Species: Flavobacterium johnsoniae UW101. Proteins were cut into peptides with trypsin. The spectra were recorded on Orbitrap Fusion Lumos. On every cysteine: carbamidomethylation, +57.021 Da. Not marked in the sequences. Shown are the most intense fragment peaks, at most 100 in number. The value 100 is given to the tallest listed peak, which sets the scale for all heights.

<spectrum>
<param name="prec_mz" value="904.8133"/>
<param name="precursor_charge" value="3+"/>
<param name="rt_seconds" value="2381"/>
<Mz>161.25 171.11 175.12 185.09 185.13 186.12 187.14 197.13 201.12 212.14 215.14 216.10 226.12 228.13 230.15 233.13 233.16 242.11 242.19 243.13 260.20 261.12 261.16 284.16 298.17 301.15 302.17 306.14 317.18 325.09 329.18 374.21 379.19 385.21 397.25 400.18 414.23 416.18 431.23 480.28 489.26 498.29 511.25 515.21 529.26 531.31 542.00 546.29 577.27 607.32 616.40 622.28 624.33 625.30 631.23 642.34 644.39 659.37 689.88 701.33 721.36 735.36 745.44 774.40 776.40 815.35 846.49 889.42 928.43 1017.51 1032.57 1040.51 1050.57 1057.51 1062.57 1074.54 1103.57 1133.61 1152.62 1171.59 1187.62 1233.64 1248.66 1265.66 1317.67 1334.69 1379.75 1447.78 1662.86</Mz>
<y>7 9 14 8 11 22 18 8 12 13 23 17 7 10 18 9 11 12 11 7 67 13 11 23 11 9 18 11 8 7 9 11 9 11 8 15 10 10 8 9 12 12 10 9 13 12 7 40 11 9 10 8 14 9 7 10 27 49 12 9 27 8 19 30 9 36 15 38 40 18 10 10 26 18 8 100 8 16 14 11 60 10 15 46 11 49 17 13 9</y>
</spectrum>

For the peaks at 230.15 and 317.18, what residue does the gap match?
A gap of 87.03 fits serine (S), residue mass 87.03.

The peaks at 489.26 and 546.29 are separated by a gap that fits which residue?
Delta = 57.03; match: glycine (G) (residue mass 57.02).

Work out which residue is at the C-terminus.
Lysine (K).

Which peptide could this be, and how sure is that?
KTSLTLTTGFTNLFLGKDDLGNDIK
Probability correct: 0.99

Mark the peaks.
260.20 (y(2)), 489.26 (y(4)), 546.29 (y(5)), 659.37 (y(6)), 774.40 (y(7)), 889.42 (y(8)), 1017.51 (y(9)), 1074.54 (y(10)), 1187.62 (y(11)), 1334.69 (y(12)), 1447.78 (y(13)), 1662.86 (y(15)), 230.15 (b(2)), 317.18 (b(3)), 531.31 (b(5)), 644.39 (b(6)), 745.44 (b(7)), 846.49 (b(8)), 1050.57 (b(10)), 1265.66 (b(12)), 689.88 (b(13)^2), 242.19 (y(2)-H2O), 529.26 (y(5)-NH3), 642.34 (y(6)-NH3), 1057.51 (y(10)-NH3), 1317.67 (y(12)-NH3), 1233.64 (y(23)-NH3^2), 212.14 (b(2)-H2O), 1032.57 (b(10)-H2O), 1133.61 (b(11)-H2O), 624.33 (b(12)-H2O^2), 616.40 (a(6)), 171.11 (internal LG), 186.12 (internal GK), 187.14 (internal LT-CO), 197.13 (internal LT-H2O), 201.12 (internal SL), 215.14 (internal LT), 216.10 (internal TN), 228.13 (internal NL), 233.16 (internal LF-CO), 261.16 (internal LF), 284.16 (internal TSL-H2O), 301.15 (internal GKD), 302.17 (internal TSL), 306.14 (internal TGF), 329.18 (internal TNL), 400.18 (internal DLGN), 414.23 (internal LGKD), 416.18 (internal GKDD)